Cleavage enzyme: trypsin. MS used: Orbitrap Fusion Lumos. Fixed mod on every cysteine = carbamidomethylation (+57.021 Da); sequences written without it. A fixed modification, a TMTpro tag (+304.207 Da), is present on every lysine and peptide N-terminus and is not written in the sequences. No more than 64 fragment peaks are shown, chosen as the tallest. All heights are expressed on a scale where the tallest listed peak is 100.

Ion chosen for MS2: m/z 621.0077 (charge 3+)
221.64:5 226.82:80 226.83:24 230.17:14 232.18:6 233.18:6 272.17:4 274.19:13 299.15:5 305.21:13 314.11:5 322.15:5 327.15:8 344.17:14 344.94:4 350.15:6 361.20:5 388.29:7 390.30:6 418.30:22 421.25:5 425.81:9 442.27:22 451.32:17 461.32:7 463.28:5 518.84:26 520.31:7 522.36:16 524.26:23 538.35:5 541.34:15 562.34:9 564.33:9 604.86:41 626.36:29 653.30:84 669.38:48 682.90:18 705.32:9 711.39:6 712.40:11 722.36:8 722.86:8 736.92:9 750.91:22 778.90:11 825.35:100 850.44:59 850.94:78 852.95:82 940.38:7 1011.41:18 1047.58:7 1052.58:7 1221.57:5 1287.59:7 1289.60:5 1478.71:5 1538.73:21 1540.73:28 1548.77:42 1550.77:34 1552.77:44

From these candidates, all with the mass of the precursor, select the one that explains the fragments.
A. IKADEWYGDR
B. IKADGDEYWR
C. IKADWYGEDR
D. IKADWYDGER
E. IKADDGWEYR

IKADGDEYWR, listed as B. Per candidate, the matched b and y ions number 8 for A, 14 for B, 8 for C, 9 for D and 10 for E.

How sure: 0.99
Fragment assignments: 305.21 -> whole tag, 344.17 -> y2-NH3, 361.20 -> y2, 390.30 -> a1, 418.30 -> b1, 425.81 -> b2^2, 461.32 -> b3^2, 518.84 -> b4^2, 524.26 -> y3, 604.86 -> b6^2, 653.30 -> y4, 669.38 -> b7^2, 722.36 -> y9^2, 722.86 -> y9^2 13C, 750.91 -> b8^2, 825.35 -> y6, 940.38 -> y7, 1011.41 -> y8